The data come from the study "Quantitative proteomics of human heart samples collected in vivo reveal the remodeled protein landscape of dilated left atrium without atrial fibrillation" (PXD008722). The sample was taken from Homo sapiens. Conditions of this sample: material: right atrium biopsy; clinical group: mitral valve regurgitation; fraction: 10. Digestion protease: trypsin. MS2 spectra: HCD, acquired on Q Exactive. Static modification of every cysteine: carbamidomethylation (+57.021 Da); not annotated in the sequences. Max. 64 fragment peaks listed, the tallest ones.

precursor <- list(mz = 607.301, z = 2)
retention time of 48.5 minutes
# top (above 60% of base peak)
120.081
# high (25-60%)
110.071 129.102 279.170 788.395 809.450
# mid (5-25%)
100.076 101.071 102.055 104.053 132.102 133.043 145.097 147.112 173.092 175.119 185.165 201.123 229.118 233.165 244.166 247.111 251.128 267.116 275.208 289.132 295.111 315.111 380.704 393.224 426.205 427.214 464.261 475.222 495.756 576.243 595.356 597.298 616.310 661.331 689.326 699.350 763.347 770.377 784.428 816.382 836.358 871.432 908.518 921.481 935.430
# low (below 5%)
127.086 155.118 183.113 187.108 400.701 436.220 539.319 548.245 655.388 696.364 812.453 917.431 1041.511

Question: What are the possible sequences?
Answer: ATCKDLVM(ox)FI
Probability correct: 99%
Lower-ranked matches: none

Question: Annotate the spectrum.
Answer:
m/z 132.102: y1 +I
m/z 279.170: y2 +F
m/z 426.205: y3 +M(ox)
m/z 1041.511: y8
m/z 173.092: b2 +AT
m/z 576.243: b5 +CKD
m/z 689.326: b6 +L
m/z 788.395: b7 +V
m/z 935.430: b8 +M(ox)
m/z 315.111: b3-H2O
m/z 871.432: b8-CH4SO
m/z 145.097: a2
m/z 548.245: a5
m/z 661.331: a6
m/z 475.222: int. DLVM(ox)
m/z 104.053: imm. M
m/z 120.081: imm. F
m/z 133.043: imm. C(cam)

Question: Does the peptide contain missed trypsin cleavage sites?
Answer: Yes: after K4 (1 in all).